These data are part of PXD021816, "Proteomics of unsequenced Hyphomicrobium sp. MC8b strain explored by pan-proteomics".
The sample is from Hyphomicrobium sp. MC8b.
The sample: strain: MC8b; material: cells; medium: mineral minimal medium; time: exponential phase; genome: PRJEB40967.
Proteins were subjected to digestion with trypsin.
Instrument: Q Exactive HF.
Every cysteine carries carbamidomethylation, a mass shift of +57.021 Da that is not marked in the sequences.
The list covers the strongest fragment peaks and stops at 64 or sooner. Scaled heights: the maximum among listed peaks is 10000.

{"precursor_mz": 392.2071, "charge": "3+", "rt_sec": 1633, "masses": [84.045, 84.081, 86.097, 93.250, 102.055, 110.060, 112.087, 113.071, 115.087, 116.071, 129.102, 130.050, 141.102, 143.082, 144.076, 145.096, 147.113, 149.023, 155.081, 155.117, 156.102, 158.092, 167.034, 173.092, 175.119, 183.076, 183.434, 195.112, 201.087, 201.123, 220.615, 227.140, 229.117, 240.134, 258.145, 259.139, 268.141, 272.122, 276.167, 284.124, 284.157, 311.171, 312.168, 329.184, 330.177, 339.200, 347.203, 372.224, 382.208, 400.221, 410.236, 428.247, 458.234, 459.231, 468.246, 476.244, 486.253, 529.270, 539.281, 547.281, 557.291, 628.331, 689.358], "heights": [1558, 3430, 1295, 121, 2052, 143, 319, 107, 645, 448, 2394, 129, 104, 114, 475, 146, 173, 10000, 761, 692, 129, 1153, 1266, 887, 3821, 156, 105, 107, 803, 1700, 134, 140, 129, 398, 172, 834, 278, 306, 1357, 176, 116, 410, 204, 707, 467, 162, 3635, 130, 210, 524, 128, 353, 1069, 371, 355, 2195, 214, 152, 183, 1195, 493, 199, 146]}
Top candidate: DLKEAAAEATR (confident)
Modified residues: none
Monoisotopic mass: 1173.5990 Da
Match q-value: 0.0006
Protein match: Oligoendopeptidase F (SAMN04488557_0610, A0A1I7MWQ5)
Location: 49-59
Ion assignments:
| m/z | ion |
|---|---|
| 84.045 | immonium E-H2O |
| 84.081 | immonium K-NH3 |
| 86.097 | immonium L/I |
| 102.055 | immonium E |
| 112.087 | immonium R-NH3 |
| 158.092 | y1-NH3 |
| 175.119 | y1 |
| 201.123 | a2 |
| 229.117 | b2 |
| 259.139 | y2-NH3 |
| 272.122 | internal-EAA |
| 276.167 | y2 |
| 311.171 | internal-KEA-H2O |
| 329.184 | internal-KEA |
| 330.177 | y3-NH3 |
| 339.200 | b3-H2O |
| 347.203 | y3 |
| 400.221 | internal-KEAA |
| 458.234 | y4-H2O |
| 468.246 | b4-H2O |
| 476.244 | y4 |
| 486.253 | b4 |
| 529.270 | y5-H2O |
| 539.281 | b5-H2O |
| 547.281 | y5 |
| 557.291 | b5 |
| 628.331 | b6 |
| 689.358 | y7 |